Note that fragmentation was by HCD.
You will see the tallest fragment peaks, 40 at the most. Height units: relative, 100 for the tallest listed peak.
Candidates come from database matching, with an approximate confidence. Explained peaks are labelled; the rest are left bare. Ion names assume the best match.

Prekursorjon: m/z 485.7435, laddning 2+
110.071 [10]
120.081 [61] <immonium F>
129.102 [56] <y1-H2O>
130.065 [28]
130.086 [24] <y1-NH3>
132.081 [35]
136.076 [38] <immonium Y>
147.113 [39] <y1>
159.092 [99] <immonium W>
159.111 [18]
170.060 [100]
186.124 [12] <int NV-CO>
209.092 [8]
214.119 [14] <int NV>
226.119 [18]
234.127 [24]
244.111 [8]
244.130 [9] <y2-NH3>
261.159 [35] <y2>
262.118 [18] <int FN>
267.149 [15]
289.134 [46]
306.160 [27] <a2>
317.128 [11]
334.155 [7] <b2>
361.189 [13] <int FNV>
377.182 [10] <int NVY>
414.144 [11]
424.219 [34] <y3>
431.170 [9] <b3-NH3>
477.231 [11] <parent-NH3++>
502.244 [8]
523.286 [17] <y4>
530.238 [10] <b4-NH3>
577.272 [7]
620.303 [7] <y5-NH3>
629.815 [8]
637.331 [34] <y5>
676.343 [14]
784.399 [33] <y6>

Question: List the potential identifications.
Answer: WFNVYNK
Certainty: 99%

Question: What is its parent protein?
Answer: Pterin-4-alpha-carbinolamine dehydratase 2 (PCBD2, Q9H0N5), residues 93 to 99; the same sequence is also encoded elsewhere (other genes: 1).

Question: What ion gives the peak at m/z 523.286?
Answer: m/z 523.286, ion y4, the last 4 residues (VYNK), charge 1+.